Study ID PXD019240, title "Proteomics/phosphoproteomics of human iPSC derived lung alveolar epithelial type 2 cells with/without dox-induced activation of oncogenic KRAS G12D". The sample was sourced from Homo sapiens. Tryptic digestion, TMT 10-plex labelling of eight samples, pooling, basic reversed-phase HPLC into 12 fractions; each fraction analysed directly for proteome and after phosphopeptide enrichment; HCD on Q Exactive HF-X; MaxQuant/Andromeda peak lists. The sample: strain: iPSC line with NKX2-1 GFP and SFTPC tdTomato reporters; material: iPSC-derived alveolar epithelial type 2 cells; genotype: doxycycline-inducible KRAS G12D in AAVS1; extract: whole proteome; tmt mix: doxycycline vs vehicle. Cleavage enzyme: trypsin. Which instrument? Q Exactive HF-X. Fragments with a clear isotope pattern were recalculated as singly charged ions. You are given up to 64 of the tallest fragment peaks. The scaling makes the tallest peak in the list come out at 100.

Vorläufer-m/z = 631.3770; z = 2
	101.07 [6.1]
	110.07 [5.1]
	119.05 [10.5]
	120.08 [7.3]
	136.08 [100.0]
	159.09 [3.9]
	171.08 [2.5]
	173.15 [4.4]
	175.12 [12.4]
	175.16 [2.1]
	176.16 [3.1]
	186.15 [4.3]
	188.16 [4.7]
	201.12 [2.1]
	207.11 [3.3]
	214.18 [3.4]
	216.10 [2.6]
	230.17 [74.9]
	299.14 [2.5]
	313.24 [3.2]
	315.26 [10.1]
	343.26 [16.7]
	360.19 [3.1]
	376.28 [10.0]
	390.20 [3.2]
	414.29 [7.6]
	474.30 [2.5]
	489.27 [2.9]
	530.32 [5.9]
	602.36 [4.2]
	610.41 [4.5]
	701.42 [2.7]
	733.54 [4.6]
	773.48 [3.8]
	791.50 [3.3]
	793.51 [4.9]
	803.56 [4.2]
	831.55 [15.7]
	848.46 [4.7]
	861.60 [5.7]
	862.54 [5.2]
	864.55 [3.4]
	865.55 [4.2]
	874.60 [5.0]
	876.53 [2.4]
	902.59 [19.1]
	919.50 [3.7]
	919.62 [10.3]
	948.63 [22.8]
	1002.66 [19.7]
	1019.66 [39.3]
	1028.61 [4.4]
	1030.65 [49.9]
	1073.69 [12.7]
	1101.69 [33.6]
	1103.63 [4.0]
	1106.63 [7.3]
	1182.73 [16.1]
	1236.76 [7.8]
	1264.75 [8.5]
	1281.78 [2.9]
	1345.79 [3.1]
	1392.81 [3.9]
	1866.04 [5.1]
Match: (+229.16)-LAPVYLSNR
Probability: 0.98
Modifications: a TMT 6/10/11-plex tag on the N-terminus; Chemical formula: C55[13C]4H97N14[15N]O15; Precursor mass error: +0.1 ppm; Share of listed intensity explained: 36%; Cleavages seen: 5 of 8; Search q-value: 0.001; From protein: DNA-directed RNA polymerase III subunit RPC1 (POLR3A, O14802); Position in protein: 686-694; Measured neutral mass: 1260.739 Da; Residues the ladder does not order: P3-V4, L6-N8
Annotated peaks: 136.08 imm Y | 230.17 whole tag | 343.26 b1 | 175.12 y1 | 315.26 a1 | 414.29 b2 | 848.46 y7 | 610.41 b4 | 773.48 b5 | 919.50 y8 | 360.19 internal PVY